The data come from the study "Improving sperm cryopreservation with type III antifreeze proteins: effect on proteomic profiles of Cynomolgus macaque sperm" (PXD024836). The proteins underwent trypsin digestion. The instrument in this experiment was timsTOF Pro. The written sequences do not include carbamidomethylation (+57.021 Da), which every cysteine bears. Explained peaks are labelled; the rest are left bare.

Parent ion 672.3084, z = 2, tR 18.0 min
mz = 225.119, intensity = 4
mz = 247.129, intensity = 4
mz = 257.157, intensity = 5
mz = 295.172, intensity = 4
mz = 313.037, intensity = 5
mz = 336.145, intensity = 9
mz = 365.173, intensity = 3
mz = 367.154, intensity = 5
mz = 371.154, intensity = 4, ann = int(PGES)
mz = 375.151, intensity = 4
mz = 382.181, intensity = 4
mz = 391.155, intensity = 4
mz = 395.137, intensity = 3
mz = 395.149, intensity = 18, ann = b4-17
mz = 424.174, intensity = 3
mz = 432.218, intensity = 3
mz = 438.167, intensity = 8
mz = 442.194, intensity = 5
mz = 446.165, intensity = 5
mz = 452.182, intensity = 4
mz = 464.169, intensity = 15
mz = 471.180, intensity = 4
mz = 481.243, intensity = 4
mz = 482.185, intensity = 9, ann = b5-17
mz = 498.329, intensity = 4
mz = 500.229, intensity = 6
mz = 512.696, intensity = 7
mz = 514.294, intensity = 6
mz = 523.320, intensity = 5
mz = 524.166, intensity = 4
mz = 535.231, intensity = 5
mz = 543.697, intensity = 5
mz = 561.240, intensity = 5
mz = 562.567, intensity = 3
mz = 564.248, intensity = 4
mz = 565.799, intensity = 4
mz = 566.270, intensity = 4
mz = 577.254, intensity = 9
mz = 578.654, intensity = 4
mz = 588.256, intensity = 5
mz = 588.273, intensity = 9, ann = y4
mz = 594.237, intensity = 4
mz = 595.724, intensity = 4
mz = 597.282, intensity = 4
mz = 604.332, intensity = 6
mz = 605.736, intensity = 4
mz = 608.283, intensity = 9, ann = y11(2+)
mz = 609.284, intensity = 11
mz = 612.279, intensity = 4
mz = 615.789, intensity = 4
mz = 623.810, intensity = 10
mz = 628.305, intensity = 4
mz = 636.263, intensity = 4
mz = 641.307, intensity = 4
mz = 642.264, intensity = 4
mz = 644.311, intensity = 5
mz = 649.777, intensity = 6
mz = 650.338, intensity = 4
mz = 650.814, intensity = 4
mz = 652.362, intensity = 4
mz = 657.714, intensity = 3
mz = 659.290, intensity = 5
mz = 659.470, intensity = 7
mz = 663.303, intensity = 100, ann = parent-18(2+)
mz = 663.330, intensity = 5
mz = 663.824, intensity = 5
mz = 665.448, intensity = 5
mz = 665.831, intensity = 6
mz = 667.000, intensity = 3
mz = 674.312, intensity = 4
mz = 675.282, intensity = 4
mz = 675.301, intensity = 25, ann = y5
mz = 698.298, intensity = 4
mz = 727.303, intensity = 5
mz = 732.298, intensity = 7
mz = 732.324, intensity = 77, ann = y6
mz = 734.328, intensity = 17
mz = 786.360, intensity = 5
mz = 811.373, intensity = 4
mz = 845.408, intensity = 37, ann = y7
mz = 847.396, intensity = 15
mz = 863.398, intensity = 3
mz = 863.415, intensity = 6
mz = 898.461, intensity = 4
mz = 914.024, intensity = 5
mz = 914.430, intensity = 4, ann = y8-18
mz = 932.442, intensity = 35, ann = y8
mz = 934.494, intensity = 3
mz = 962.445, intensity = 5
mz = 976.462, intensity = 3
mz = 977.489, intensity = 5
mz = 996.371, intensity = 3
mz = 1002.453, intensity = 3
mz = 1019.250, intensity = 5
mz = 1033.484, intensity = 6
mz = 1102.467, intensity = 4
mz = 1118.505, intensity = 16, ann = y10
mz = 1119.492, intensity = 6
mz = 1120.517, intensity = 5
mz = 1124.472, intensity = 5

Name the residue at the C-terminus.
R, arginine.

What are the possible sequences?
QPGESLGSYSYR
Probability correct: 0.99